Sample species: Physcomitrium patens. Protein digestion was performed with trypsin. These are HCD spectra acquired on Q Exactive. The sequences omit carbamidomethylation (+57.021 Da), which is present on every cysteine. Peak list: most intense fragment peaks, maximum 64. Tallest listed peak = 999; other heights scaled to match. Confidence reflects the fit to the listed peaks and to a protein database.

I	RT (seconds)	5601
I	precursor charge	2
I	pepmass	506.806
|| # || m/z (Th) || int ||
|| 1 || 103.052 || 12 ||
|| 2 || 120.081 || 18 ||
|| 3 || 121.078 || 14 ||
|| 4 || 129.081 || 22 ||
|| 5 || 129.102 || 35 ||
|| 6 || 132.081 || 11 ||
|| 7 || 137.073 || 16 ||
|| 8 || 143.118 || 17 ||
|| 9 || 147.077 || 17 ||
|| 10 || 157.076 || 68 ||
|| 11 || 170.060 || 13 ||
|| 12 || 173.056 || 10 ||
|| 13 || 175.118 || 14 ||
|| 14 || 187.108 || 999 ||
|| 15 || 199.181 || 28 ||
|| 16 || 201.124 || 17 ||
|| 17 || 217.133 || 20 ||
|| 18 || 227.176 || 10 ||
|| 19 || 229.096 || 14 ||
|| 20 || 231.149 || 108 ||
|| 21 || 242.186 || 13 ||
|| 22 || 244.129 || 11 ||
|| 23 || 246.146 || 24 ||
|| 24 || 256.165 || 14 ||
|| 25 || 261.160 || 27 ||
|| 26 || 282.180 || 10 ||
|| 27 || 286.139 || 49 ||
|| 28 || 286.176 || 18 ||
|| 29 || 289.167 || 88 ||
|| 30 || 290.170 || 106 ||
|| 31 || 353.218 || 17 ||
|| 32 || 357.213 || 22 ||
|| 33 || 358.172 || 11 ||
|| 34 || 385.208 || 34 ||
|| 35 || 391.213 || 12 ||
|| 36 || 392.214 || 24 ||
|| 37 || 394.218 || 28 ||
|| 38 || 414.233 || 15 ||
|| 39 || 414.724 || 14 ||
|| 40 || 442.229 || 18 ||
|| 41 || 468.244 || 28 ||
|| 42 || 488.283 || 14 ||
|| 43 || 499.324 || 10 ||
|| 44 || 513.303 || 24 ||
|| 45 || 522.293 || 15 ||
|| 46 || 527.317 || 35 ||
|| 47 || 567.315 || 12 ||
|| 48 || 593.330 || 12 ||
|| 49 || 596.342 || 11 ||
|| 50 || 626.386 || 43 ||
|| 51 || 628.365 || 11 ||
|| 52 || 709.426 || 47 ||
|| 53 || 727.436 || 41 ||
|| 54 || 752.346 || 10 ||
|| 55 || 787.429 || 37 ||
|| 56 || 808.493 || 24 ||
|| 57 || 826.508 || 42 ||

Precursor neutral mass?
By the relation M = (m/z − 1.00728) × 2, M is 1011.597 Da.

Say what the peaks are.
187.108 → y2
286.139 → int. DAV
709.426 → b7-H2O
626.386 → b6
826.508 → b8
727.436 → b7
527.317 → b5
385.208 → int. DAVV
808.493 → b8-H2O
357.213 → b3
286.176 → y3
201.124 → int. VT
414.233 → int. KDAV
242.186 → b2
244.129 → int. KD
499.324 → a5

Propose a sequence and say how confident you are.
IKDAVVTVPA (prob. 99%)

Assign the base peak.
The peak at m/z 187.108 is the ion y2, which here means the last 2 residues (PA), charge 1+.

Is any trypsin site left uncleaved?
No cut occurred after K2, so the count is 1.

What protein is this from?
Uncharacterized protein (LOC112279621, A9TQG3), residues 167 to 176 (other genes whose proteins hold it: 1).

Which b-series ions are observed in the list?
b2, b3, b5, b6, b7 and b8.